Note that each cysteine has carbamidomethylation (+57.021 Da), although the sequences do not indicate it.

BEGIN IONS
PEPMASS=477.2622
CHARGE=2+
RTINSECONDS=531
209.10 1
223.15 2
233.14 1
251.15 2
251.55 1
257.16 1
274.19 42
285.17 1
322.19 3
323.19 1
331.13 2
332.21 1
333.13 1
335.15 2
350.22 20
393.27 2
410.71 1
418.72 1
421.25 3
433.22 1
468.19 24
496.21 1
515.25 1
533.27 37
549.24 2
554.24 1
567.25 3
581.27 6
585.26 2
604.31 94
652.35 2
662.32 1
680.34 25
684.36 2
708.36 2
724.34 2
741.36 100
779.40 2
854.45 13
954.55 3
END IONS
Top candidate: VLHAGSDVR [0.99]
Mods: none
Error: +0.9 ppm
Share of listed intensity explained: 85%
Precursor neutral mass: 952.510 Da
Peak annotations:
- 209.10: int. HA
- 251.15: int. LH
- 257.16: y2-17
- 274.19: y2
- 322.19: int. LHA
- 331.13: int. AGSD
- 332.21: b3-18
- 350.22: b3
- 418.72: y8-18(2+)
- 421.25: b4
- 515.25: y5-18
- 533.27: y5
- 604.31: y6
- 662.32: b7-18
- 680.34: b7
- 724.34: y7-17
- 741.36: y7
- 779.40: b8
- 854.45: y8

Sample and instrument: Taxon: Flavobacterium johnsoniae. Outer membrane or OMV proteins digested by FASP with trypsin; nanoLC (C18 Aurora 25 cm, 60 min gradient) on timsTOF Pro with DDA-PASEF. Conditions of this sample: medium: CYE medium. Protein digestion was performed with trypsin. The mass spectrometer was timsTOF Pro.